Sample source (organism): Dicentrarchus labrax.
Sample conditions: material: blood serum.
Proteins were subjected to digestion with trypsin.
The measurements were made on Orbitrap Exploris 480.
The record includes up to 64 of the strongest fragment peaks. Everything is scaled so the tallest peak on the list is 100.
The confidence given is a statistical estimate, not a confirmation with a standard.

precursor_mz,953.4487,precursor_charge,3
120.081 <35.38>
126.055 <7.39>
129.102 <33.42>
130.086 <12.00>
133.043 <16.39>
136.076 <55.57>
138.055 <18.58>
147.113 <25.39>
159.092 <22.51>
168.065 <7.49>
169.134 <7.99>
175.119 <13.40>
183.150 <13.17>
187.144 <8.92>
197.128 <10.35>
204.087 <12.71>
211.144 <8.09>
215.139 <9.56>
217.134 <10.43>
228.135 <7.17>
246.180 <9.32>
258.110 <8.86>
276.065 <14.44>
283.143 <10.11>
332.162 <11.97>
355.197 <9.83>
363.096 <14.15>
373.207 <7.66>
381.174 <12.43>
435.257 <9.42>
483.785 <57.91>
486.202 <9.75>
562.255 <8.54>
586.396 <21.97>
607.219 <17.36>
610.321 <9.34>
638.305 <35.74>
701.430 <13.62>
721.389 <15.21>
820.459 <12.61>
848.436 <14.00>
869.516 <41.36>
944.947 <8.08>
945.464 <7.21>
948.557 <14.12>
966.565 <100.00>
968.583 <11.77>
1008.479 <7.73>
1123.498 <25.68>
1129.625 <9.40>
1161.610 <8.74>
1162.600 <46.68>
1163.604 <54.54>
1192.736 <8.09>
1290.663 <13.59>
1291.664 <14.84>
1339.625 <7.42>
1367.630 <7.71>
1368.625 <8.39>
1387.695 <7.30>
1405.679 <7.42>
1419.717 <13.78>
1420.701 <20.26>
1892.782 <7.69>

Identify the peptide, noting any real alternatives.
WSNHLPIC(+57.02)DPFSC(+57.02)DYPPADGGLIVK
Probability correct: 0.99

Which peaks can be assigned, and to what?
{"imm. F": 120.081, "y1-H2O": 129.102, "y1-NH3": 130.086, "imm. C(cam)": 133.043, "imm. Y": 136.076, "y1": 147.113, "imm. W": 159.092, "int(LP-CO)": 183.150, "int(LP)": 211.144, "int(GGL)": 228.135, "y2": 246.180, "int(C(+57.02)D)": 276.065, "int(PFS)": 332.162, "int(SC(+57.02)D)": 363.096, "y9²⁺": 435.257, "y10²⁺": 483.785, "int(PIC(+57.02)D)": 486.202, "b9²⁺": 562.255, "y6": 586.396, "int(PFSC(+57.02)D)": 607.219, "b5": 638.305, "y7": 701.430, "b7": 848.436, "y9": 869.516, "y10-H2O": 948.557, "y10": 966.565, "b8": 1008.479, "b9": 1123.498, "y11": 1129.625, "a11": 1339.625, "b11": 1367.630, "b11 M+1": 1368.625, "b15": 1892.782}

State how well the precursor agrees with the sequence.
The calculated m/z comes out at 953.4474, for an error of +1.4 ppm.

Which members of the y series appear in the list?
y1, y2, y6, y7, y9, y10 and y11.

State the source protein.
Sushi domain-containing protein (A0A8C4NNZ1), residues 865 to 889.